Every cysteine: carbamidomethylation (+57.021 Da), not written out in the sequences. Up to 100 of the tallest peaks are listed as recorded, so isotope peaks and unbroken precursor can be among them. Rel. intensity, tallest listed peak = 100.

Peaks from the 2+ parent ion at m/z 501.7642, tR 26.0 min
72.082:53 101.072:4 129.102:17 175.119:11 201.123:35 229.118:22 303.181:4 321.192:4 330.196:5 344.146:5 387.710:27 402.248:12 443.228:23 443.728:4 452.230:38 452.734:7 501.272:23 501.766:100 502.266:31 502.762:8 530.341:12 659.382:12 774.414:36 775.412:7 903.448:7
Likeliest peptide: VEDEKVQR
Probability: 0.99
Theoretical neutral mass: 1001.5142 Da
Error: -0.3 ppm
Bonds covered: 7 of 7
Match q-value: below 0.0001
Source protein: tRNA sulfurtransferase (thiI, Q88CY4)
Protein positions: 56-63
Taxon: Pseudomonas putida
Precursor neutral mass: 1001.514 Da
Order taken from the database: none
Peak labels: 175.119 is y1, 303.181 is y2, 402.248 is y3, 530.341 is y4, 659.382 is y5, 330.196 is y5 2+, 774.414 is y6, 387.710 is y6 2+, 903.448 is y7, 452.230 is y7 2+, 229.118 is b2, 344.146 is b3, 321.192 is y5-H2O 2+, 443.228 is y7-H2O 2+, 201.123 is a2, 501.766 is prec 2+, 72.082 is imm. V, 101.072 is imm. Q, 443.728 is y7-H2O 2+ iso1, 452.734 is y7 2+ iso1, 502.266 is prec 2+ iso1, 775.412 is y6 iso1

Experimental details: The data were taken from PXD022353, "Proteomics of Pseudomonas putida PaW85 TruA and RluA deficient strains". The sample material stems from Pseudomonas putida KT2440. The study asks how loss of the tRNA pseudouridine synthases TruA or RluA changes the proteome of Pseudomonas putida, in relation to an elevated mutation frequency. Wild-type, truA deletion and rluA deletion strains were grown in three independent cultures each to mid-log phase and compared by label-free whole-cell proteomics. Experimental condition: strain: PaW85 (KT2440 isogenic); material: whole cells; genotype: truA deletion; medium: M9 glucose + casamino acids; time: mid-log phase. Enzyme used for proteolysis: trypsin. Recorded on LTQ Orbitrap XL.